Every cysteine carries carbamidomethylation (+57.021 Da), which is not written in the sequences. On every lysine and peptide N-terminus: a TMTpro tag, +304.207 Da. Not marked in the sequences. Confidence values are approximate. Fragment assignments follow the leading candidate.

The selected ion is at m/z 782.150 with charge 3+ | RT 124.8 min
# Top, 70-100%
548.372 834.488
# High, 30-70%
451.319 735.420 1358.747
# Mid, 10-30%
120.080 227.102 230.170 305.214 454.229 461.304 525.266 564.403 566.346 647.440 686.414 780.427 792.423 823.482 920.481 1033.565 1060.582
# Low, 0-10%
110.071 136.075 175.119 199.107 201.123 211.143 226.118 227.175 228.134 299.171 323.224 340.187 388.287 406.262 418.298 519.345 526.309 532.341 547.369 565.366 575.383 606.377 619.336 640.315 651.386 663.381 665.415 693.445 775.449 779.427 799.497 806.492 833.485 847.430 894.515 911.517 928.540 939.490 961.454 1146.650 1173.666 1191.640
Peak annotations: 451.319 = y1, 548.372 = y2, 647.440 = y3, 406.262 = b1, 606.377 = b3, 735.420 = b4, 834.488 = b5, 1060.582 = b7, 1173.666 = b8, 1358.747 = b10, 806.492 = a5, 199.107 = internal PE-CO, 201.123 = internal SL, 227.102 = internal PE, 227.175 = internal LL, 228.134 = internal IN, 299.171 = internal INA, 340.187 = internal PEI, 454.229 = internal PEIN, 525.266 = internal PEINA, 305.214 = tag ion
Peptide candidates:
* TSLEVPEINALLLVPK	confident, 99%
Intensity explained: 55%
Protein: THO complex subunit 6 homolog (Thoc6, Q5U4D9)
Organism: Mus musculus
Observed mass: 2343.428 Da
Order taken from the database: S2-L3, P6-E7, N9-A10
Likely co-fragmented peptide: LNMEQLLQSASMELK [z=3] - 532.341 = b2, 564.403 = y2, 663.381 = b3, 693.445 = y3, 792.423 = b4, 911.517 = y5, 920.481 = b5, 1033.565 = b6, 1146.650 = b7

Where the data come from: This sample is of Mus musculus origin. Experimental condition: material: chondrocytes; extract: total protein (unenriched); fraction: 03. Peptides were generated by digestion with trypsin. Acquisition instrument: Orbitrap Fusion Lumos.